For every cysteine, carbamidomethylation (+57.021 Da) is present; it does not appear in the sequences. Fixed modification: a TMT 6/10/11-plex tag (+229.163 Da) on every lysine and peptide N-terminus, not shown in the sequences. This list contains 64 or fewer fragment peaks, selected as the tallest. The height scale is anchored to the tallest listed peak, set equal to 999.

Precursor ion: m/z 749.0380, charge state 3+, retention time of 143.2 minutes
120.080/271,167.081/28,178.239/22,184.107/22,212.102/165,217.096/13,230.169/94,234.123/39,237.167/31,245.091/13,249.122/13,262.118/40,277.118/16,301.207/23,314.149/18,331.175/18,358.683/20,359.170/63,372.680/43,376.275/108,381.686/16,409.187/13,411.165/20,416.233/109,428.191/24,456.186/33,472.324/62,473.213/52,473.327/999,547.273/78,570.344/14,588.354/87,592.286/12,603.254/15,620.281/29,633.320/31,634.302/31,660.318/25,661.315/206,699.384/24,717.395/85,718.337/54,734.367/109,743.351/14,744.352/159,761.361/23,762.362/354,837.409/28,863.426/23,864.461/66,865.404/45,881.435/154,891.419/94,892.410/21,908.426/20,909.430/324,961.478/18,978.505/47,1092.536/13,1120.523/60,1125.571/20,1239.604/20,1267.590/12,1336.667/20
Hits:
  ADMNTFPNFNFEDPK: 0.99
Mods: only the fixed ones
Elemental formula: C96[13C]8H151N21[15N]2O30S
Share of listed intensity explained: 87%
Bonds covered: 13 of 14
Protein match: ATP synthase peripheral stalk subunit F6, mitochondrial (ATP5PF, A0ABI7YEX0)
Location: 98-112
Order taken from the database: P7-N8
What each peak is:
120.080/271 <Imm-F>,167.081/28 <?>,178.239/22 <?>,184.107/22 <internal PN-CO>,212.102/165 <internal PN>,217.096/13 <?>,230.169/94 <cleaved tag>,234.123/39 <internal NF-CO>,237.167/31 <y2^2+>,245.091/13 <?>,249.122/13 <internal TF>,262.118/40 <internal NF>,277.118/16 <internal FE>,301.207/23 <b1>,314.149/18 <?>,331.175/18 <?>,358.683/20 <?>,359.170/63 <internal FPN>,372.680/43 <?>,376.275/108 <y1>,381.686/16 <?>,409.187/13 <internal FNF>,411.165/20 <?>,416.233/109 <b2>,428.191/24 <?>,456.186/33 <?>,472.324/62 <?>,473.213/52 <internal PNFN>,473.327/999 <y2>,547.273/78 <b3>,570.344/14 <y3-H2O>,588.354/87 <y3>,592.286/12 <?>,603.254/15 <?>,620.281/29 <internal PNFNF>,633.320/31 <a4>,634.302/31 <?>,660.318/25 <y9-NH3^2+>,661.315/206 <b4>,699.384/24 <y4-H2O>,717.395/85 <y4>,718.337/54 <?>,734.367/109 <a5>,743.351/14 <?>,744.352/159 <b5-H2O>,761.361/23 <?>,762.362/354 <b5>,837.409/28 <?>,863.426/23 <?>,864.461/66 <y5>,865.404/45 <?>,881.435/154 <a6>,891.419/94 <b6-H2O>,892.410/21 <b6-NH3>,908.426/20 <?>,909.430/324 <b6>,961.478/18 <y6-NH3>,978.505/47 <y6>,1092.536/13 <a8>,1120.523/60 <b8>,1125.571/20 <y7>,1239.604/20 <a9>,1267.590/12 <b9>,1336.667/20 <y9>

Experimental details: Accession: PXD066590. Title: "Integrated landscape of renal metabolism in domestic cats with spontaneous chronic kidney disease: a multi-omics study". In terms of species, the sample is from Felis catus. Conditions of this sample: material: kidney cortex. Protease used: trypsin. Instrument of acquisition: Orbitrap Fusion Lumos.